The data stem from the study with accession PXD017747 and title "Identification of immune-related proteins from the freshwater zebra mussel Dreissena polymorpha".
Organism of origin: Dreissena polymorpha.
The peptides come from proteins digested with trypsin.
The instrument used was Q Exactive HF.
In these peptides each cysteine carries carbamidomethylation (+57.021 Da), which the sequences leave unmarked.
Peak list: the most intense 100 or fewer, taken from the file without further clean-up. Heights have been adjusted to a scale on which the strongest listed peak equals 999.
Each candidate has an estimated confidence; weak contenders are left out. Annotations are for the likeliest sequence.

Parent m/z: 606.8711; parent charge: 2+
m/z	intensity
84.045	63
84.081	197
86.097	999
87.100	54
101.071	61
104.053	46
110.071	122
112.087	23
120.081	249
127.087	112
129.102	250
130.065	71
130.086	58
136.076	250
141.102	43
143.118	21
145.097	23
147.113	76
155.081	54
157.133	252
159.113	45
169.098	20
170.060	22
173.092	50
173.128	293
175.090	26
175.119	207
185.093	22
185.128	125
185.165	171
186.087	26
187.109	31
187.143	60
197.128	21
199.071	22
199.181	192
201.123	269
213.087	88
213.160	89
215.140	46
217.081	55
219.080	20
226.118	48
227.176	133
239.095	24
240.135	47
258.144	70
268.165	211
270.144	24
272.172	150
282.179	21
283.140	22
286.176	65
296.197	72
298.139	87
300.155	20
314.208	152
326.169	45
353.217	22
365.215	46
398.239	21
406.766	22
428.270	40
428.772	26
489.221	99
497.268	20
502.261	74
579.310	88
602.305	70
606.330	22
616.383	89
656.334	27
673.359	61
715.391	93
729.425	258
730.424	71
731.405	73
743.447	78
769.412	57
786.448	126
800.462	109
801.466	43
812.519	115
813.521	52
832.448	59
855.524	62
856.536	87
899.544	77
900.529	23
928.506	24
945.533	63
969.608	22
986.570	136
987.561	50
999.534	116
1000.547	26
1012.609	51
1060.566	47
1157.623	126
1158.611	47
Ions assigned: y1 +R = 175.119 | y2 +P = 272.172 | y4 +TE = 502.261 | y5 +K(carb) = 673.359 | y6 +L = 786.448 | y8 +LI = 1012.609 | b2 +SI = 201.123 | b3 +L = 314.208 | b7 = 812.519 | b7^2 = 406.766 | y5-NH3 = 656.334 | y6-NH3 = 769.412 | b3-H2O = 296.197 | a2 = 173.128 | imm(E-H2O) = 84.045 | imm(L/I) = 86.097 | imm(R-NH3) = 112.087 | imm(L/I) iso1 = 87.100 | b7 iso1 = 813.521
Putative IDs:
#1 SILILK(carb)TEPR - 0.90
Formula: C54H97N15O16; Calculated mass: 1211.7238 Da; Backbone bonds with an ion: 8 of 9; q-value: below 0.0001; Observed mass: 1211.728 Da; Order taken from the database: S1-I2